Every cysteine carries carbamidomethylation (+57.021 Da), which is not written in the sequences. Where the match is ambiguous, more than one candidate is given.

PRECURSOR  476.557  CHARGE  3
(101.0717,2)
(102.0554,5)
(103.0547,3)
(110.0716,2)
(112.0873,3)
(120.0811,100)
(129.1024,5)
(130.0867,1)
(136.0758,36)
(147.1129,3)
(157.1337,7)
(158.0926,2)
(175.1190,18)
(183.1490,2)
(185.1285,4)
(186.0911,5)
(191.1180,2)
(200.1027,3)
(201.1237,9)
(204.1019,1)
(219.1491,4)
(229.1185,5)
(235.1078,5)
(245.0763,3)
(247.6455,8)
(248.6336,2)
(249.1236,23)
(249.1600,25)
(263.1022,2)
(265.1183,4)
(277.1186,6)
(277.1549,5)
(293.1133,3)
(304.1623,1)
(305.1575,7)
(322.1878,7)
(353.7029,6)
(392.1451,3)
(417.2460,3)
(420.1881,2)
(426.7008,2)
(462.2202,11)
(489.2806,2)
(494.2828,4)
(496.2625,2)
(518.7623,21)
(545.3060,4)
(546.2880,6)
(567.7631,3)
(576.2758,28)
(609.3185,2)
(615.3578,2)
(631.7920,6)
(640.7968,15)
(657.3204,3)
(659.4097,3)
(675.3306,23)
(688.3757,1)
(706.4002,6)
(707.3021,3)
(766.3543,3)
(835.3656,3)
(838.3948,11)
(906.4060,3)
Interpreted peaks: y1 +R 175.12; y3 +YR 494.28; y3(2+) 247.65; y4(2+) +D 305.16; y6(2+) +QD 426.70; y7(2+) +A 462.22; y8(2+) +L 518.76; y10(2+) +ED 640.80; b2 +FE 277.12; b3 +D 392.15; y1-17 158.09; y6-17 835.37; y7-17 906.41; y9-17(2+) 567.76; y10-18(2+) 631.79; a2 249.12; int. LA-28 157.13; int. LA 185.13; int. AQ 200.10; int. DL-28 201.12; int. DL 229.12; int. ED 245.08; immonium Q 101.07; immonium E 102.06; immonium R-17 112.09; immonium F 120.08; immonium Y 136.08
ID: FEDLAQDDYRR (99%)
Cleavages seen: 8 of 10
Measured neutral mass: 1426.649 Da
Probably mixed in: LYEELER/2 at m/z 476.24, with b2 277.15; y2 304.16; y3 417.25; y4 546.29; y5 675.33; y6 838.39

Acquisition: The sample was taken from Myxococcus xanthus DK 1622. Recorded for this sample: strain: DK1622 derivative. The digest was prepared with trypsin. The spectra were recorded on Q Exactive.